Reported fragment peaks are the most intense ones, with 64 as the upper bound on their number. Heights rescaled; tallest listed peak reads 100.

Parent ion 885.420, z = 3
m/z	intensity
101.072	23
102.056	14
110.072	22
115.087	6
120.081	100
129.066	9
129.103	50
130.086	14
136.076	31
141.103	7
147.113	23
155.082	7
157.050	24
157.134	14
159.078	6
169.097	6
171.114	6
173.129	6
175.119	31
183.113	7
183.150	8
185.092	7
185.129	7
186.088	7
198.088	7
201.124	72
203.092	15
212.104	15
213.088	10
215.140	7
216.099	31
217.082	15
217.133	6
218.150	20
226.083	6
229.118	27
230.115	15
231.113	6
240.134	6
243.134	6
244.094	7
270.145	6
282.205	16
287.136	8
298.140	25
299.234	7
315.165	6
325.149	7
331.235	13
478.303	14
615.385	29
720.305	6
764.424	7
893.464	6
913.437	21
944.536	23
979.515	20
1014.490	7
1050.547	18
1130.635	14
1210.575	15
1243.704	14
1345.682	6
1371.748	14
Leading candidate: DISEDQSSAEQTQ[+0.9840]ALASQASQFLAK
Confidence: 0.35
Runners-up: DISEDQSSAEQ[+0.9840]TQALASQASQFLAK, probability 0.25; DISEDQ[+0.9840]SSAEQTQALASQASQFLAK, probability 0.25
Localization is not certain.
Species: Homo sapiens
Ion assignments (best match): 120.08 (Imm-F) | 201.12 (a2) | 129.10 (y1-H2O) | 229.12 (b2) | 298.14 (b3-H2O) | 147.11 (y1) | 101.07 (Imm-Q) | 218.15 (y2) | 979.52 (y9) | 1050.55 (y10) | 130.09 (y1-NH3) | 102.06 (Imm-E) | 478.30 (y4) | 331.24 (y3) | 287.14 (int. ASQ) | 764.42 (y7)
Probably mixed in: GAGLEGGVTGNPAEFVVNTSNAGAGALSVTIDGPSKVK (4+, m/z 886.21): 129.07 (b2) | 186.09 (b3) | 615.39 (y6) | 913.44 (b11) | 944.54 (y9) | 1130.64 (y11) | 1210.58 (b14)

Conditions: Taxonomy: Homo sapiens. The sample: material: peripheral blood mononuclear cells; treatment: inflammatory stimulation plus dexamethasone; extract: nuclear proteins; method: Q Exactive LC-MS/MS. Proteins were proteolysed with trypsin. Precursors were fragmented using HCD.